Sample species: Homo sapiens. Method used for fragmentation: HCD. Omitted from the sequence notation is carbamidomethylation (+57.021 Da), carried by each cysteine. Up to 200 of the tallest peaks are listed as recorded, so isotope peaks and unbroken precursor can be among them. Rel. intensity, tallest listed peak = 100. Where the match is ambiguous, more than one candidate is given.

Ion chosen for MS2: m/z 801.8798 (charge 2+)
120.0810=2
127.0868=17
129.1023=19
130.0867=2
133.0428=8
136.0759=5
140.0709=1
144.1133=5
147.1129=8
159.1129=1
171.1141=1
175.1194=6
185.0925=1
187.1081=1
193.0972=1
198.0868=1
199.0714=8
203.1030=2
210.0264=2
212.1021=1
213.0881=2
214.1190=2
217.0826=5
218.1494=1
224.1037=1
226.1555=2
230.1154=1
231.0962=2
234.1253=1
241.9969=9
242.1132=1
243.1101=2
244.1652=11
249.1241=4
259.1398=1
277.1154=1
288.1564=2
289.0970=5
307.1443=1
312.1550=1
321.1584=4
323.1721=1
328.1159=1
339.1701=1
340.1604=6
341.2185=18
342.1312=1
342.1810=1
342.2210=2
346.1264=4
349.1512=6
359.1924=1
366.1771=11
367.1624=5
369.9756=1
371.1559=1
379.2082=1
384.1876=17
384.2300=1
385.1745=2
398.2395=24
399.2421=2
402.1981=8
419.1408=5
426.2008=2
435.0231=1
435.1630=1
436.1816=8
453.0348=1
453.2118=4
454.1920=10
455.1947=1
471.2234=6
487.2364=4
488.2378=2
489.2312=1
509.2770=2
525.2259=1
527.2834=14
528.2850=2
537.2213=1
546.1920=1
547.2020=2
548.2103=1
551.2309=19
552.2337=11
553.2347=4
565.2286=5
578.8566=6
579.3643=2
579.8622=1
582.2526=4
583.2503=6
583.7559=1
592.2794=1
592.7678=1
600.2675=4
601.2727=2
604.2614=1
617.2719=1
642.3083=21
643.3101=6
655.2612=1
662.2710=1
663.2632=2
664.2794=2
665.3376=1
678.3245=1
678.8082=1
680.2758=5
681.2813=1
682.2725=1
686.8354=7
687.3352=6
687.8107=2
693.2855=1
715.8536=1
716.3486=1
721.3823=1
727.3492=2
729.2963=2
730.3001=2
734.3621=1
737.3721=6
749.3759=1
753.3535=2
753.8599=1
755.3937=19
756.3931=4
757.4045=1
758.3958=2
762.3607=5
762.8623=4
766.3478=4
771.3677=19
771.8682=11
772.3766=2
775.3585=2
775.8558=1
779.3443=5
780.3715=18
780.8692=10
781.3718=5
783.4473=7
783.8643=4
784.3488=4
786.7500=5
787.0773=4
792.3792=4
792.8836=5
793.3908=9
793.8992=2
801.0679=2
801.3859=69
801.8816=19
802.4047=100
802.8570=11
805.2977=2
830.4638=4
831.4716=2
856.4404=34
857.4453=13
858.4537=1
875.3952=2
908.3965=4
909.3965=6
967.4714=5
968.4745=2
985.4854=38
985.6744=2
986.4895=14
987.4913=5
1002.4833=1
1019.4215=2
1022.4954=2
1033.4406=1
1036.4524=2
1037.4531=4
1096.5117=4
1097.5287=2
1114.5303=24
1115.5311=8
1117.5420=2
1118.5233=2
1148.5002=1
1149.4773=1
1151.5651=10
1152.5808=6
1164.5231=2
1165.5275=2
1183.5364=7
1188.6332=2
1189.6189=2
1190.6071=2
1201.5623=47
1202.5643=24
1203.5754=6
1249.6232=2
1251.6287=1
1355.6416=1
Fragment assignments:
ion	m/z
y1 +K	147.1129
y2 +P	244.1652
y3 +P	341.2185
y4 +G	398.2395
y5 +E	527.2834
y6 +D	642.3083
y7 +L	755.3937
y8 +T	856.4404
y9 +E	985.4854
y10 +E	1114.5303
y11 +S	1201.5623
y12^2 +K[Carbamyl]	686.8354
b2 +ET	231.0962
b3 +K[Carbamyl]	402.1981
b4 +S	489.2312
y1-18	129.1023
y1-17	130.0867
y2-18	226.1555
y5-18	509.2770
y9-18	967.4714
y10-18	1096.5117
y11-18^2	592.2794
y11-17^2	592.7678
y12-17	1355.6416
y12-17^2	678.3245
b2-18	213.0881
b3-18	384.1876
b3-17	385.1745
b4-18	471.2234
b5-18	600.2675
a2	203.1030
parent^2	801.8816
int(SE-18)	199.0714
int(SE)	217.0826
int(K[Carbamyl]S)	259.1398
int(SEE-18)	328.1159
int(SEE)	346.1264
y3+i	342.2210
y4+i	399.2421
y5+i	528.2850
b5-18+i	601.2727
y6+i	643.3101
y12^2+i	687.3352
y7+i	756.3931
y8+i	857.4453
y8+2i	858.4537
y9-18+i	968.4745
y9+i	986.4895
y9+2i	987.4913
y10+i	1115.5311
y11+i	1202.5643
y11+2i	1203.5754
Interpretation: ETK[Carbamyl]SEETLDEGPPK (firm, 99%)
PTMs: carbamylation on K3 | Elemental formula: C66H107N17O29 | Theoretical neutral mass: 1601.7421 Da | Mass error: +1.9 ppm | Explained intensity: 42% | Organism: Homo sapiens | Neutral mass: 1601.745 Da | Residues whose order the peaks leave open: E1-T2